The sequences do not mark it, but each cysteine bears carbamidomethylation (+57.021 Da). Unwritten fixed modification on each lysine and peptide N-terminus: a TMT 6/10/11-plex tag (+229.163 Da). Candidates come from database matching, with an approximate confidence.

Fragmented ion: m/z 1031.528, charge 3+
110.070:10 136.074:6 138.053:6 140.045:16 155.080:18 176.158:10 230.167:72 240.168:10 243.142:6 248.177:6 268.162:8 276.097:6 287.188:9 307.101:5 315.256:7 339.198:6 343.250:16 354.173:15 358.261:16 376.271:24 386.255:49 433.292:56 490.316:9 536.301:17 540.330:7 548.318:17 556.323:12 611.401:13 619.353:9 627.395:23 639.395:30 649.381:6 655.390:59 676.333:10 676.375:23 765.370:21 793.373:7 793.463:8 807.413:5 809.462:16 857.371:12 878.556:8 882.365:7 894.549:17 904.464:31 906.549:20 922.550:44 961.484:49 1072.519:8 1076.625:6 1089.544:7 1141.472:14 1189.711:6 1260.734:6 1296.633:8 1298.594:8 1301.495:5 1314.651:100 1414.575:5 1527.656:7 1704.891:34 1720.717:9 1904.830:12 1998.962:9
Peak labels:
m/z 376.271: y1 +K
m/z 433.292: y2 +G
m/z 548.318: y3 +D
m/z 619.353: y4 +A
m/z 676.375: y5 +G
m/z 807.413: y6 +M
m/z 904.464: y7 +P
m/z 961.484: y8 +G
m/z 1089.544: y9 +Q
m/z 1314.651: y12 +PGA
m/z 287.188: b1 +G
m/z 386.255: b2 +V
m/z 556.323: b4 +P[Oxidation]G
m/z 655.390: b5 +V
m/z 809.462: b7 +PG
m/z 922.550: b8 +I
m/z 1076.625: b10 +PG
m/z 1260.734: b12 +LA
m/z 1072.519: y9-NH3
m/z 1296.633: y12-H2O
m/z 358.261: a2
m/z 627.395: a5
m/z 894.549: a8
m/z 155.080: PG internal
m/z 268.162: PGI internal
m/z 276.097: M[Oxidation]Q internal
m/z 339.198: PGLA internal
m/z 354.173: PGAQ internal
m/z 230.167: cleaved tag
Assignment: GVP[Oxidation]GVPGIPGLAGM[Oxidation]QGEPGAQGPMGADGK - 0.55; alternatively GVPGVP[Oxidation]GIPGLAGM[Oxidation]QGEPGAQGPMGADGK - 0.10
The site of the modification is ambiguous.

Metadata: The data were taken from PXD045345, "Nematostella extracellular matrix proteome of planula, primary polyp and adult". Sample source (organism): Nematostella vectensis. Recorded for this sample: material: decellularized mesoglea (extracellular matrix). The digesting enzyme was trypsin. The measurements were made on Q Exactive.